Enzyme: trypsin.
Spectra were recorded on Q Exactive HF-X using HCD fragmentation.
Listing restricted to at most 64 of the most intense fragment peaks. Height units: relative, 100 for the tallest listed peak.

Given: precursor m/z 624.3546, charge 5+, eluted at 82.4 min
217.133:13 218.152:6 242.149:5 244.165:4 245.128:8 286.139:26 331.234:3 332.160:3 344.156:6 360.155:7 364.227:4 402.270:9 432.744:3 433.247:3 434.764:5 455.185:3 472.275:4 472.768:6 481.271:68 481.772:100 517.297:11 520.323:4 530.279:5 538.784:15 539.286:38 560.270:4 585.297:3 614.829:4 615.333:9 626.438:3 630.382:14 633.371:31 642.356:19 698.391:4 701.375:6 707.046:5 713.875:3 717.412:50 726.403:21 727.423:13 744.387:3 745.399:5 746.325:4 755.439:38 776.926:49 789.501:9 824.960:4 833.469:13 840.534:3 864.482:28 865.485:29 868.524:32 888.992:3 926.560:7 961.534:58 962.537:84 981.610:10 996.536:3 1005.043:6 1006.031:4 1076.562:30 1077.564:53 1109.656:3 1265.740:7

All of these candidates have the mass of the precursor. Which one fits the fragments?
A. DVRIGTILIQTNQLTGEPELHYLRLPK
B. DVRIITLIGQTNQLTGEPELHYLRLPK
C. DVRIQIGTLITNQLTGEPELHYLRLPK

Pick A, DVRIGTILIQTNQLTGEPELHYLRLPK. Matched b and y ions stand at 17 for A, 13 for B and 12 for C.

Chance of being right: 99%
Peaks accounted for: 776.926 = y13++, 755.439 = b7, 868.524 = b8, 633.371 = y10++, 726.403 = y12++, 642.356 = b6, 833.469 = y14++, 981.610 = b9, 789.501 = y6, 926.560 = y7, 1265.740 = y10, 1005.043 = y17++, 344.156 = internal QTN, 434.764 = b8++, 244.165 = y2, 520.323 = y8++, 888.992 = y15-NH3++, 626.438 = y5, 840.534 = a8, 996.536 = y17-NH3++, 1109.656 = b10